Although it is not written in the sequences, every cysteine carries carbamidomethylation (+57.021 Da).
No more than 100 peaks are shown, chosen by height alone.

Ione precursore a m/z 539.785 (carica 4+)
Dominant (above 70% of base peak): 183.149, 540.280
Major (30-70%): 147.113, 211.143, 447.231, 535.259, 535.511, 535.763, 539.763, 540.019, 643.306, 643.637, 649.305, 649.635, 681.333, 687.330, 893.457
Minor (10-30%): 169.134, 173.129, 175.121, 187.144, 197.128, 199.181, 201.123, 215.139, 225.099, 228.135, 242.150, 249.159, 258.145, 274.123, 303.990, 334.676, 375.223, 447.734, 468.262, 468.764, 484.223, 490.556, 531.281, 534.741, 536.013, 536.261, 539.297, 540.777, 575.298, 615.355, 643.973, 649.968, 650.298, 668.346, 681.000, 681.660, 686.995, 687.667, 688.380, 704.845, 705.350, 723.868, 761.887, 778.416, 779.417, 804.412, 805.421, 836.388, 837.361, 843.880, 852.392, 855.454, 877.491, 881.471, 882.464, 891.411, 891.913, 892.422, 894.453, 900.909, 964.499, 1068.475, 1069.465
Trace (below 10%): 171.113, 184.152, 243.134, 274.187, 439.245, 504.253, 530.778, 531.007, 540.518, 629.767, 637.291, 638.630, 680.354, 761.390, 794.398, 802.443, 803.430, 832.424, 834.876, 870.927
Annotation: 175.121 y1, 274.187 y2, 531.281 y4, 668.346 y5, 334.676 y5^2+, 893.457 y7, 447.231 y7^2+, 228.135 b2, 964.499 b9, 832.424 b8-NH3, 530.778 b10-NH3^2+, 804.412 b15-H2O^2+, 447.734 y7^2+ 13C, 894.453 y7 13C
Top hit: VQNVHTGLDLSVPQHQEVR
Estimated probability: 90%
Molecular formula: C92H150N30O30 | Calculated monoisotopic mass: 2155.1134 Da | Source protein: HCLS1-binding protein 3 (HS1BP3, A0A3Q1NI16) | Location: 33-51 | Precursor neutral mass: 2155.111 Da | Residues whose order the peaks leave open: V1-Q2, N3-D9, L10-V12, P13-Q14, Q16-E17

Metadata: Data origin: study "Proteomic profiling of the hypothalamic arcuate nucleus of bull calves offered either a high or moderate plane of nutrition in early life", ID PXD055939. The biological material was derived from Bos taurus. Tissue homogenised with beads, protein extracted and digested with the PreOmics iST kit; peptides in 3% acetonitrile/0.1% formic acid analysed by label-free nanoLC-MS/MS on an M-Class UPLC coupled to a Q Exactive HF-X; MaxQuant/Andromeda search. Conditions of this sample: material: hypothalamic arcuate nucleus. Proteins were proteolysed with trypsin. Dissociation method: HCD.